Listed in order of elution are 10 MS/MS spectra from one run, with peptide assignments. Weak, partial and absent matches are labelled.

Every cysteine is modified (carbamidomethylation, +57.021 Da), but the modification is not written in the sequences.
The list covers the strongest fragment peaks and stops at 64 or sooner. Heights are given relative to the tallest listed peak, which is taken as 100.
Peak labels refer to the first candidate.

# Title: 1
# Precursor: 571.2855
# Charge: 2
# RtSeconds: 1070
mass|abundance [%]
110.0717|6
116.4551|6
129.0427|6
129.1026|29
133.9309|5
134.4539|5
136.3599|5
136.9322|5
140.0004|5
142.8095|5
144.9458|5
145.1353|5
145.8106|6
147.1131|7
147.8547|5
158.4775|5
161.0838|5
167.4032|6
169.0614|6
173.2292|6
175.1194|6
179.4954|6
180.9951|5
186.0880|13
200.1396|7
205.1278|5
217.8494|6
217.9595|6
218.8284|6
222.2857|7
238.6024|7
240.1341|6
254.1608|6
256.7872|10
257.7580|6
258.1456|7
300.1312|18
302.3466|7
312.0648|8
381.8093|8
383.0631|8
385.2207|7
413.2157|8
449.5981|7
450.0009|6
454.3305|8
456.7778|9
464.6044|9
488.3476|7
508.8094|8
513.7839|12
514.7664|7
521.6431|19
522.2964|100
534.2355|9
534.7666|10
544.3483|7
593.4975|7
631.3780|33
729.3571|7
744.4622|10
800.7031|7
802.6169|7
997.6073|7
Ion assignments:
mz,ion
129.1026,y1-H2O
147.1131,y1
169.0614,b2-NH3
186.0880,b2
300.1312,b3
385.2207,a4
413.2157,b4
522.2964,parent-H3PO4²⁺
544.3483,y5-H3PO4
631.3780,y6-H3PO4
729.3571,y6
744.4622,y7-H3PO4
Assignment: ANNLSSLS[+79.9663]KK
Estimated probability: 0.50
Other possibilities: ANNLSS[+79.9663]LSKK [0.40]; ANNLS[+79.9663]SLSKK [0.05]
Positional isomers that this scan does not fully resolve.
Protein: Vesicle-trafficking protein SEC22b (Sec22b, O08547)
Neutral mass: 1140.556 Da

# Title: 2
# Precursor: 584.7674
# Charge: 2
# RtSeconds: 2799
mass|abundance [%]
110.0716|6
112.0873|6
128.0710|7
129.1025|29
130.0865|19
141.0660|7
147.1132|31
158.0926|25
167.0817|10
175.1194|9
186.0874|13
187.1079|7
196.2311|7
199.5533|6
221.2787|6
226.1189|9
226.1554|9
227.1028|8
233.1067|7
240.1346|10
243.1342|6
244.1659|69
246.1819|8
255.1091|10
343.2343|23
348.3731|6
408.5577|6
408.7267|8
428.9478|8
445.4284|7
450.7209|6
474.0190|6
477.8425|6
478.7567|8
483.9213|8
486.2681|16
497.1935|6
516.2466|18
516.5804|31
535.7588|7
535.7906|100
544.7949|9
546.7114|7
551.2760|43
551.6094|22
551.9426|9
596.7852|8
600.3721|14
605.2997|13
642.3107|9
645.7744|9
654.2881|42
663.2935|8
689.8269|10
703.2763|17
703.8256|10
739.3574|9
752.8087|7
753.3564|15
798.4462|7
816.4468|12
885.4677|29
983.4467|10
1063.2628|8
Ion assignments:
mz,ion
129.1025,y1-H2O
130.0865,y1-NH3
147.1132,y1
158.0926,a2
186.0874,b2
226.1554,y2-H2O
244.1659,y2
255.1091,b3-H3PO4
343.2343,y3
408.7267,y8²⁺
478.7567,y10-H3PO4²⁺
600.3721,y6
816.4468,y8
885.4677,y9-H3PO4
983.4467,y9
Assignment: NAS[+79.9663]SESAVVPK
Estimated probability: 0.95
Molecular formula: C45H78N13O21P
Cleavages seen: 6 of 10
Protein: Vacuolar protein sorting 13D (Vps13d, B1ART2)
Neutral mass: 1167.520 Da

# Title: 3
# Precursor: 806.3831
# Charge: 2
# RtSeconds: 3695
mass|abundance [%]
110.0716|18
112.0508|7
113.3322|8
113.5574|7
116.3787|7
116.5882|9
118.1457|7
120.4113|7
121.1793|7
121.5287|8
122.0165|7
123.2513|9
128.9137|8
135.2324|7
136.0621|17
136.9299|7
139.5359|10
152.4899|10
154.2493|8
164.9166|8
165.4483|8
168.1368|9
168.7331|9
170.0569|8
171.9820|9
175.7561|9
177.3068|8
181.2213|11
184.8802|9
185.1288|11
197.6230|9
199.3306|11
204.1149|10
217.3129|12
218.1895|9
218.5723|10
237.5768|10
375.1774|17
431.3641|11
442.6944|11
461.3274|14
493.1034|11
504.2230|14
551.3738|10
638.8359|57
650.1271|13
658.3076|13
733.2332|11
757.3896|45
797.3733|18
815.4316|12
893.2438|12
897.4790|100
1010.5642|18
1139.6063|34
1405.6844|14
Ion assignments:
mz,ion
110.0716,immonium H
185.1288,int AL
375.1774,b4-H3PO4
504.2230,b5-H3PO4
638.8359,y11²⁺
757.3896,parent-H3PO4²⁺
797.3733,parent-H2O²⁺
897.4790,y8
1010.5642,y9
1139.6063,y10
Assignment: S[+79.9663]PAHELPPSQEALR
Estimated probability: 0.90
Molecular formula: C66H107N20O25P
Cleavages seen: 4 of 13
Protein: SLIT-ROBO Rho GTPase-activating protein 2 (Srgap2, A0A087WNM1)
Neutral mass: 1610.752 Da

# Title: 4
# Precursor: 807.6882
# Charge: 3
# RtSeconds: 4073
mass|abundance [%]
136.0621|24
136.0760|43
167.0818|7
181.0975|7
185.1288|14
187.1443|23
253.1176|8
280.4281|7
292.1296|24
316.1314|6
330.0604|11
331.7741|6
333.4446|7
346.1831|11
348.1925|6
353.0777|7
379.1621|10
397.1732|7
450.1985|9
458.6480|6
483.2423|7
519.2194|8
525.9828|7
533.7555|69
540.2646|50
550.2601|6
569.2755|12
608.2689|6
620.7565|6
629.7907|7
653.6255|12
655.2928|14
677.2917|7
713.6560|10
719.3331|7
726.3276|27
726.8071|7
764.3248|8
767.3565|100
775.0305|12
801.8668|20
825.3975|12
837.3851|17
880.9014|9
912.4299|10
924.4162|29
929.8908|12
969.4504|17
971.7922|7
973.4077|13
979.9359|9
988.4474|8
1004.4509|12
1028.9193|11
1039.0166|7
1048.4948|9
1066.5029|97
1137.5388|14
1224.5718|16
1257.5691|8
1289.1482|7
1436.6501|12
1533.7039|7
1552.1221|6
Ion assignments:
mz,ion
136.0760,immonium Y
348.1925,b3
608.2689,y4-H2O
775.0305,parent-H3PO4³⁺
988.4474,y18-H3PO4²⁺
1028.9193,y18-NH3²⁺
1048.4948,b10-H2O
1066.5029,b10
1137.5388,b11
1257.5691,y11-H3PO4
Assignment: AYLPFATAACAPEPGT[+79.9663]PRT[+79.9663]NR
Estimated probability: 0.55
Neutral mass: 2420.043 Da

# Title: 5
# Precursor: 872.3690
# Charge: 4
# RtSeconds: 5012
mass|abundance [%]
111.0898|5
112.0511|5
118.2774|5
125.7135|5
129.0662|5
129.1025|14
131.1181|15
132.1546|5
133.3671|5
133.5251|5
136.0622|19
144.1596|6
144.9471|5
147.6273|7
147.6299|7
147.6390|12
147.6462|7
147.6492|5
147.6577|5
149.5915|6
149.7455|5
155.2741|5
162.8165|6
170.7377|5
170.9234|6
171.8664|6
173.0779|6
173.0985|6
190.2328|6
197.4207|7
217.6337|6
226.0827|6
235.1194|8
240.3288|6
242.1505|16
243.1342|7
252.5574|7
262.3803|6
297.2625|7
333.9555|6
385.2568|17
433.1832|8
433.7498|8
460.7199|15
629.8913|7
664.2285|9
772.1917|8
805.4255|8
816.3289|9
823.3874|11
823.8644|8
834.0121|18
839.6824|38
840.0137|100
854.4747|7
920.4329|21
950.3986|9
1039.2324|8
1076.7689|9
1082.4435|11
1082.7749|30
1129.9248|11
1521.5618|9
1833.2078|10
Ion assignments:
mz,ion
242.1505,b2
385.2568,y3
460.7199,b9²⁺
823.3874,y6
920.4329,b9
1082.4435,y29³⁺
1082.7749,y29³⁺ isotope
Assignment: LQGPQGDSHQACSQEPHS[+79.9663]PSSAEAPYCDLPR
Estimated probability: 0.30
Other possibilities: LQGPQGDSHQACS[+79.9663]QEPHSPSSAEAPYCDLPR [0.10]; LQGPQGDSHQACSQEPHSPS[+79.9663]SAEAPYCDLPR [0.05]; LQGPQGDSHQACSQEPHSPSS[+79.9663]AEAPYCDLPR [0.05]
Positional isomers that this scan does not fully resolve.
Neutral mass: 3485.447 Da

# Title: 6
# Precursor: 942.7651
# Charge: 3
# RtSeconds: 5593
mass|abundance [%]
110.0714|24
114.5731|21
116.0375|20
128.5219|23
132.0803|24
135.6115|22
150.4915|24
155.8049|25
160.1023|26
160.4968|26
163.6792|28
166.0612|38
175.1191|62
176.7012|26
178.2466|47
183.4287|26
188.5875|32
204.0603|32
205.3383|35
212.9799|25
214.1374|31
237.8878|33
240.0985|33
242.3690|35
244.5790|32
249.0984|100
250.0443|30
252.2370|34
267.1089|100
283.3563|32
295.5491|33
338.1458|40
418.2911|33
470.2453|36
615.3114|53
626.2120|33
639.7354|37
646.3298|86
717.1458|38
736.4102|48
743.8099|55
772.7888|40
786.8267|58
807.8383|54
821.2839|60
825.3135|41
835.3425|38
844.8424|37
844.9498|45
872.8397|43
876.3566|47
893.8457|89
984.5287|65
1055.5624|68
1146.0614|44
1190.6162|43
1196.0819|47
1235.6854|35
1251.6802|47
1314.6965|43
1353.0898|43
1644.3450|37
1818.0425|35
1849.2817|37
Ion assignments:
mz,ion
110.0714,immonium H
175.1191,y1
249.0984,b2-H2O
267.1089,b2
338.1458,b3
646.3298,y5
844.9498,y16-H3PO4²⁺
984.5287,y9
1055.5624,y10
1251.6802,y12
Assignment: EHATVEDEERDPS[+79.9663]PVAGPALPPNYR
Estimated probability: 0.85
Molecular formula: C118H181N34O45P
Cleavages seen: 7 of 24
Protein: GPALPP motifs-containing protein 1 (Gpalpp1, Q69ZC8)
Neutral mass: 2825.273 Da

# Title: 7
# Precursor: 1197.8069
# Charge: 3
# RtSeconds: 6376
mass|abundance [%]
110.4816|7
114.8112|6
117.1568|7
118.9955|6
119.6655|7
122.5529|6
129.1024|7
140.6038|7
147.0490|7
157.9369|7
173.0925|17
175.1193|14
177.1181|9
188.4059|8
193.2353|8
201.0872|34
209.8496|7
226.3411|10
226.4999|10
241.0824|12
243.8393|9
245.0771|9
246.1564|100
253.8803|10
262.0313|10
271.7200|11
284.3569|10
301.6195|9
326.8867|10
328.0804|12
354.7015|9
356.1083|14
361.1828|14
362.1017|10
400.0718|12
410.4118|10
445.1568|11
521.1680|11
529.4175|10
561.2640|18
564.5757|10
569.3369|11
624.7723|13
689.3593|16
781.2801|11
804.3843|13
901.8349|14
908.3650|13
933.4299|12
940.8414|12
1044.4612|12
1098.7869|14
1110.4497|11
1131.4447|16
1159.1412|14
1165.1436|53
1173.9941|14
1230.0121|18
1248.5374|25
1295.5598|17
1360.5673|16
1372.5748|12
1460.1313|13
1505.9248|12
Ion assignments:
mz,ion
173.0925,a2
175.1193,y1
201.0872,b2
245.0771,int ED
246.1564,y2
361.1828,y3
362.1017,int DMD
445.1568,b4
561.2640,y5
624.7723,y11²⁺
689.3593,y6
804.3843,y7
901.8349,y15²⁺
933.4299,y8
1044.4612,y9-H2O
1165.1436,parent-H3PO4³⁺
1173.9941,y21-H3PO4²⁺
1248.5374,y11
Assignment: AEEDMDDVLEKGEAEQS[+79.9663]EEEGEEEDKAEDAR
Estimated probability: 0.90
Molecular formula: C138H216N37O71PS
Cleavages seen: 11 of 30
Protein: Microtubule-associated protein 1B (Map1b, P14873)
Neutral mass: 3590.399 Da

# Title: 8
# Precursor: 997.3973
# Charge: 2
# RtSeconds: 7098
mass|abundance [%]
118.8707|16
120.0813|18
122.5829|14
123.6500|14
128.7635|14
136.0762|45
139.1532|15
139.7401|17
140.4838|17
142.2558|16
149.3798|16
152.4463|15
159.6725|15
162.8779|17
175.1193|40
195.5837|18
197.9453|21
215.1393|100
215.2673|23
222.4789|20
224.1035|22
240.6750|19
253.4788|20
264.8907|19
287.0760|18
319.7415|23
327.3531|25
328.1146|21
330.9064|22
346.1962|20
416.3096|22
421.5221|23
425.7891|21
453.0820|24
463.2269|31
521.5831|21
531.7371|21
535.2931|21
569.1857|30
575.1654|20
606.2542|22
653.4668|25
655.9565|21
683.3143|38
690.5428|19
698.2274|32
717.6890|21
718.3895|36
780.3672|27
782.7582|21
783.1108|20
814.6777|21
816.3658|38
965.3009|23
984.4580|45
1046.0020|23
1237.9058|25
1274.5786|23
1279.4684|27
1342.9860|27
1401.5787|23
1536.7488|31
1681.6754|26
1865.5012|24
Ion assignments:
mz,ion
215.1393,y2
718.3895,b8-H3PO4
816.3658,b8
984.4580,b10
1279.4684,y12
1681.6754,b17-H3PO4
Assignment: KPGS[+79.9663]PPATPAPDDS[+79.9663]GDEPV
Estimated probability: 0.30
Other possibilities: KPGSPPAT[+79.9663]PAPDDS[+79.9663]GDEPV [0.30]
Positional isomers that this scan does not fully resolve.
Neutral mass: 1992.780 Da

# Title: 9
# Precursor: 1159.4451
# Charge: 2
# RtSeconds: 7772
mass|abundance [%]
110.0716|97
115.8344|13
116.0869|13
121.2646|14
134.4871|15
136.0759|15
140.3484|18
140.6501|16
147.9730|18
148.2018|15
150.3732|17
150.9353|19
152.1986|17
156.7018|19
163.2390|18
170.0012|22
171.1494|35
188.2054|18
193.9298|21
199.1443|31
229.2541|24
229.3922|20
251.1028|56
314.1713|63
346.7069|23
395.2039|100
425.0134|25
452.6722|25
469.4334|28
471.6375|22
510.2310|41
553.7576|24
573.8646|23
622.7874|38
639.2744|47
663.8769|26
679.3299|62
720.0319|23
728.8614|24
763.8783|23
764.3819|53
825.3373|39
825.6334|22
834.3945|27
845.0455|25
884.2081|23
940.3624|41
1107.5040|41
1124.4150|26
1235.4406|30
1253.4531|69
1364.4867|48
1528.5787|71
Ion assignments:
mz,ion
136.0759,immonium Y
171.1494,a2
199.1443,b2
314.1713,b3
395.2039,y3
510.2310,y4
639.2744,y5
825.3373,y7
940.3624,y8
1124.4150,y10-H3PO4
1253.4531,y11-H3PO4
1528.5787,y13-H3PO4
Assignment: VVDYSQFQES[+79.9663]DDADEDYGR
Estimated probability: 0.99
Molecular formula: C94H133N24O43P
Cleavages seen: 7 of 18
Protein: Nuclear ubiquitous casein and cyclin-dependent kinase substrate 1 (Nucks1, Q80XU3)
Neutral mass: 2316.876 Da

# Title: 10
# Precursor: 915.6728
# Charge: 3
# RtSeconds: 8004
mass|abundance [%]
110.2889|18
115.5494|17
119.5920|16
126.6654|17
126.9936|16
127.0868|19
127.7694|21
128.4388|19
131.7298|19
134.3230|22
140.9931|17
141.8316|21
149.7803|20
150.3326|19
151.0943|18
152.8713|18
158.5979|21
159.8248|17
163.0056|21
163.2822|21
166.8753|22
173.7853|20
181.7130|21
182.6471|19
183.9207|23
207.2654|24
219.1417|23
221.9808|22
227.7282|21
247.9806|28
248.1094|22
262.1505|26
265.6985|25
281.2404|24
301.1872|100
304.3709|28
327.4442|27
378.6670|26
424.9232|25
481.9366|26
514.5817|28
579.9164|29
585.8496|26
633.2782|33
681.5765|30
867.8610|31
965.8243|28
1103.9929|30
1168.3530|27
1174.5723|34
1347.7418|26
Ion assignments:
mz,ion
151.0943,y3²⁺
301.1872,y3
Assignment: LDSSEM[+15.9949]DHSENEDYTMS[+79.9663]S[+79.9663]PLPGK
Estimated probability: 0.10
Other possibilities: LDS[+79.9663]SEM[+15.9949]DHSENEDYTMSS[+79.9663]PLPGK [0.05]; LDSS[+79.9663]EM[+15.9949]DHSENEDYTMSS[+79.9663]PLPGK [0.05]; LDSSEM[+15.9949]DHSENEDYT[+79.9663]MSS[+79.9663]PLPGK [0.05]
Positional isomers that this scan does not fully resolve.
Neutral mass: 2743.997 Da

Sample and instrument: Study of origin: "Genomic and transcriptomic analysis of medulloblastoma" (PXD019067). The sample derives from Mus musculus. Experimental condition: material: cerebellar neural progenitor cells (primary culture); extract: phosphopeptides. The enzyme used for digestion was trypsin. Run on LTQ Orbitrap Elite.